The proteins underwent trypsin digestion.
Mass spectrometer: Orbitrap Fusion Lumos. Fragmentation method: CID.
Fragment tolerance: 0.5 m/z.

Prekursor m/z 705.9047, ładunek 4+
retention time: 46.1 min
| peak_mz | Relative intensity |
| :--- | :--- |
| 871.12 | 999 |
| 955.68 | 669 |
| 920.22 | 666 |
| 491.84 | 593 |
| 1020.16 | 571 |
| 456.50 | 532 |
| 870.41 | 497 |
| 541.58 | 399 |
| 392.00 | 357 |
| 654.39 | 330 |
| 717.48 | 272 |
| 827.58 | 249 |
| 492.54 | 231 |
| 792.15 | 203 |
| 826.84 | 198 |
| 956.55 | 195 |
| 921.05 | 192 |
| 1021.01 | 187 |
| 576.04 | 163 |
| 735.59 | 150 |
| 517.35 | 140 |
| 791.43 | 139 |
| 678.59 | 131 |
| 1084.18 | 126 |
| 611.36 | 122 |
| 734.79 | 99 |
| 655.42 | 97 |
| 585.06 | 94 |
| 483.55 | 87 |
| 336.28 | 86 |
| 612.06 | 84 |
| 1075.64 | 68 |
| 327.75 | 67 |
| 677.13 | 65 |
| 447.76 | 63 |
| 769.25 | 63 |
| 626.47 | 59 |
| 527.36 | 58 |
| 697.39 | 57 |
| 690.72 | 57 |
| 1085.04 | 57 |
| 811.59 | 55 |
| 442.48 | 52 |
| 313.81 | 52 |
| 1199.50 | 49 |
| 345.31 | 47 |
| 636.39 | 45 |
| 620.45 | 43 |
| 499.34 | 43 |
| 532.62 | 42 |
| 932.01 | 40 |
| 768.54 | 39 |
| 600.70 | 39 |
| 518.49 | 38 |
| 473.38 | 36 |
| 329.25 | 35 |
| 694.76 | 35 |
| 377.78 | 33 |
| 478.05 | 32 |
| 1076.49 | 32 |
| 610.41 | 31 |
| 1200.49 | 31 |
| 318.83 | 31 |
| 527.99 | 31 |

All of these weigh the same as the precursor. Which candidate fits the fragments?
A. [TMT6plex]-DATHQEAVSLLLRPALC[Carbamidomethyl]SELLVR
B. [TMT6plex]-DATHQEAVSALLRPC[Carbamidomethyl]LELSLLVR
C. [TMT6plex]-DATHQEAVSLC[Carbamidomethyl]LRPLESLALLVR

Answer: B
Per candidate, the matched b and y ions number 18 for A, 25 for B and 17 for C.

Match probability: 0.90
Ions assigned: 678.59 [y11 2+], 734.79 [y12 2+], 791.43 [y13 2+], 826.84 [y14 2+], 870.41 [y15 2+], 920.22 [y16 2+], 955.68 [y17 2+], 1020.16 [y18 2+], 1084.18 [y19 2+], 345.31 [b1], 517.35 [b3], 654.39 [b4], 327.75 [b4 2+], 392.00 [b5 2+], 456.50 [b6 2+], 491.84 [b7 2+], 585.06 [b9 2+], 620.45 [b10 2+], 677.13 [b11 2+], 499.34 [b3-H2O], 636.39 [b4-H2O], 541.58 [b13 3+ or b8 2+], 518.49 [b3 iso1], 655.42 [b4 iso1]